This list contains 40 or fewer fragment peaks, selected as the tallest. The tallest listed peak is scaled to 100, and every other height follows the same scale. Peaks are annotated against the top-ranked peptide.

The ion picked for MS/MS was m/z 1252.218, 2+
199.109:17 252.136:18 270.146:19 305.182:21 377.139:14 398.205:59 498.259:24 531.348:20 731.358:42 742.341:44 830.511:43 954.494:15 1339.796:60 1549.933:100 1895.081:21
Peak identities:
| m/z | ion |
|---|---|
| 305.182 | y3 |
| 531.348 | y5 |
| 830.511 | y7 |
| 1339.796 | y12 |
| 1549.933 | y14 |
| 954.494 | b10 |
| 199.109 | int(PT) |
| 252.136 | int(PTA-H2O) |
| 270.146 | int(PTA) |
| 398.205 | int(PTAQ) |
Candidate peptides: {"VLPTAQSGAEPLPEGLLWLLLTGK": "60%", "other": "40%"}

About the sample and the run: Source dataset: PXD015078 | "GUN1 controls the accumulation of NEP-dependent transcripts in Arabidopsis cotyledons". Taxonomy: Arabidopsis thaliana. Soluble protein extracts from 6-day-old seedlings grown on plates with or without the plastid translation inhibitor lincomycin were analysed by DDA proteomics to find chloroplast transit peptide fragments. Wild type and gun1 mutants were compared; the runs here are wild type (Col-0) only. Conditions of this sample: strain: Col-0; genotype: wild type; material: seedlings (cotyledons); treatment: none (no lincomycin); time: 6 days after sowing; extract: soluble protein fraction. Protease: trypsin. Measured on Q Exactive.